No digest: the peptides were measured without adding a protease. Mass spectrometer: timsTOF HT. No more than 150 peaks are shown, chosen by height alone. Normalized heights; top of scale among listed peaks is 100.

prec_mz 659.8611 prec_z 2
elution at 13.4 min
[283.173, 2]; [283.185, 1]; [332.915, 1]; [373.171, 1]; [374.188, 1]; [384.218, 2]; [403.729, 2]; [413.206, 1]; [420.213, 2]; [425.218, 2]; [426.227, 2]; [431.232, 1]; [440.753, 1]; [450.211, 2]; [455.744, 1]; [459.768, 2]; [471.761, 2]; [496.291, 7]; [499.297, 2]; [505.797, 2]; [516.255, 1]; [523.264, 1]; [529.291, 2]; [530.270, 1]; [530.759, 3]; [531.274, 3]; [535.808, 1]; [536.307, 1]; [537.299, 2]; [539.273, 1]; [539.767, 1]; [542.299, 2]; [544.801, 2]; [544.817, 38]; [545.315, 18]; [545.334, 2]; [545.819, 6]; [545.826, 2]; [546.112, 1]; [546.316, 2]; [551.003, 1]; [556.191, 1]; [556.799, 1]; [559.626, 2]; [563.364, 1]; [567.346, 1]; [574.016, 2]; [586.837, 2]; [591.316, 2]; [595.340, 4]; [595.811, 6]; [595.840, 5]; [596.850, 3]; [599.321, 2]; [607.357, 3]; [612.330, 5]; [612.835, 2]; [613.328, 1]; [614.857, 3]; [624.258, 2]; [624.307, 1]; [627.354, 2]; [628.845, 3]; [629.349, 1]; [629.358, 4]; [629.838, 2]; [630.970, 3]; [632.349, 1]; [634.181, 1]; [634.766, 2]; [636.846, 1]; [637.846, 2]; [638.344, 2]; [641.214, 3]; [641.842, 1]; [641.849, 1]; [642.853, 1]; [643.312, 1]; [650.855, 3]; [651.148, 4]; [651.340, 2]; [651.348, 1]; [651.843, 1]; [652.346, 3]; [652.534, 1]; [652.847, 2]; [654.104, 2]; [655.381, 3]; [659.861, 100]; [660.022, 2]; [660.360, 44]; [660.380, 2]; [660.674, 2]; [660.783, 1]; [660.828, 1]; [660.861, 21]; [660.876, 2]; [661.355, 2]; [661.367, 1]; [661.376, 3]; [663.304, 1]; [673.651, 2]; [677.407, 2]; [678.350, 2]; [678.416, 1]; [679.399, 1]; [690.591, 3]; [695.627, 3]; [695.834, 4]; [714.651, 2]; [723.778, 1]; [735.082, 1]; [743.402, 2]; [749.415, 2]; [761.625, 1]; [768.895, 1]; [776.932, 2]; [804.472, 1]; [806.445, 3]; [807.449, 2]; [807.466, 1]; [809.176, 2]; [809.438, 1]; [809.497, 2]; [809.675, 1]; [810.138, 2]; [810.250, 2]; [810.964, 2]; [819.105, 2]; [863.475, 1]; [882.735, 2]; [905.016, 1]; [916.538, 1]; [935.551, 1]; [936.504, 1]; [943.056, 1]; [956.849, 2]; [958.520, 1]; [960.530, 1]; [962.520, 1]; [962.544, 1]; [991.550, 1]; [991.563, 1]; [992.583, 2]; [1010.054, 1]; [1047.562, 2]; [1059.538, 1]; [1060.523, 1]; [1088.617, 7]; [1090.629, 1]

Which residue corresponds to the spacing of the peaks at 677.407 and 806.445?
The difference is 129.038, which corresponds to glutamate (E), residue mass 129.043.

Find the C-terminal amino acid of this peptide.
Lysine, symbol K.

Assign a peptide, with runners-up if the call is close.
1. (ac)-STPGKENFRLK (prob. 0.99)

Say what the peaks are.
{"403.729": "y6^2", "496.291": "y8^2", "530.270": "b9^2", "535.808": "y9-H2O^2", "536.307": "y9-NH3^2", "544.817": "y9^2", "545.315": "y9^2 isotope", "545.819": "y9^2 2nd isotope", "546.316": "y9^2 3rd isotope", "563.364": "y4", "595.340": "y10^2", "595.840": "y10^2 isotope", "624.307": "b6-H2O", "650.855": "precursor-H2O^2", "651.348": "precursor-NH3^2", "659.861": "precursor^2", "660.360": "precursor^2 isotope", "677.407": "y5", "678.416": "y5 isotope", "806.445": "y6", "807.449": "y6 isotope", "916.538": "y7-H2O", "991.563": "y8", "1059.538": "b9", "1088.617": "y9"}

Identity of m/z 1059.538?
m/z 1059.538: b9, the first 9 residues (STPGKENFR), charge 1+.

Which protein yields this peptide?
Importin subunit alpha-5 (Kpna1, Q60960), residues 2 to 12.

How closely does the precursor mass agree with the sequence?
Using the theoretical m/z of 659.8593, one obtains an error of +2.7 ppm.

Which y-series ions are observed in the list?
y4, y5, y6, y8, y9 and y10.